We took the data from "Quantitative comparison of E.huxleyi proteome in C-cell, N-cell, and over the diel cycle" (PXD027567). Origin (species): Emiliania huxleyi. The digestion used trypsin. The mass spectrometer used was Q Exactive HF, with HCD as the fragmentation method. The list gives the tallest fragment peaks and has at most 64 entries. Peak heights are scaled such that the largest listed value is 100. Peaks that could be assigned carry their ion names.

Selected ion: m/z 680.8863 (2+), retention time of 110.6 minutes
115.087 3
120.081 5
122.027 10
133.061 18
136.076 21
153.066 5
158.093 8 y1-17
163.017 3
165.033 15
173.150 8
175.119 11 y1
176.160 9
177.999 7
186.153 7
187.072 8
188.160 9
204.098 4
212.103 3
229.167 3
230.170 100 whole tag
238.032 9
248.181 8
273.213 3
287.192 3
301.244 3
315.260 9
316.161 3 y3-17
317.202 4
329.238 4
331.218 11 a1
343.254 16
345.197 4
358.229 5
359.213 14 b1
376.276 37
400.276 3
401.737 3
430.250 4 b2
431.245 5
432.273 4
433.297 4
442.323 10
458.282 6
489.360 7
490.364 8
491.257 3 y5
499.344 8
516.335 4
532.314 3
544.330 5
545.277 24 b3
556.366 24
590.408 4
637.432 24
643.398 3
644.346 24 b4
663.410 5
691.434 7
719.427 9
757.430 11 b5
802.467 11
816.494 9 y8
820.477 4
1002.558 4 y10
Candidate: [TMT6plex]-EADVILSATGR [firm, 99%]
PTMs: a TMT 6/10/11-plex tag on the N-terminus
Monoisotopic mass: 1359.7561 Da
Error: +1.4 ppm
Share of listed intensity explained: 36%
Backbone bonds with an ion: 7 of 10
Source protein: Dihydrolipoyl dehydrogenase (DLD1, R1FEK3)
Position in protein: 289-299
Organism: Emiliania huxleyi
Measured neutral mass: 1359.758 Da
Residues the ladder does not order: S7-G10